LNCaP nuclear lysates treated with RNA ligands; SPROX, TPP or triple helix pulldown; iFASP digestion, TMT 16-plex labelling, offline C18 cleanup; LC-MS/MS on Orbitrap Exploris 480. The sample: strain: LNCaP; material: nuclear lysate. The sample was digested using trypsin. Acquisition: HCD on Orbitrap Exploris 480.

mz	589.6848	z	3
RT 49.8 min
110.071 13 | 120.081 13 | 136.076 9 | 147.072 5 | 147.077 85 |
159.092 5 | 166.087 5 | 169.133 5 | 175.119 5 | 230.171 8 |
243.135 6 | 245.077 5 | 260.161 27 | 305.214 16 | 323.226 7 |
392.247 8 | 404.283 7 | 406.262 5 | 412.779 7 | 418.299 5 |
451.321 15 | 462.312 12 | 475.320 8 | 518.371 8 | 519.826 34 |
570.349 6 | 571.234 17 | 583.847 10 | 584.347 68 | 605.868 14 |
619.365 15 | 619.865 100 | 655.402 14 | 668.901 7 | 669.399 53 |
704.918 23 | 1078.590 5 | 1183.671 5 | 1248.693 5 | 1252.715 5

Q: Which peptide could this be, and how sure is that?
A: (tmtpro)-SK(tmtpro)VDEAVAVLQ, 0.99

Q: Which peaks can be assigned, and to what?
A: 147.08 is y1; 260.16 is y2; 392.25 is b1; 412.78 is b2++; 462.31 is b3++; 519.83 is b4++; 584.35 is b5++; 619.87 is b6++; 669.40 is b7++; 704.92 is b8++; 243.14 is y2-NH3; 245.08 is int DE; 305.21 is cleaved tag

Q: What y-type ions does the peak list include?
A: y1 and y2.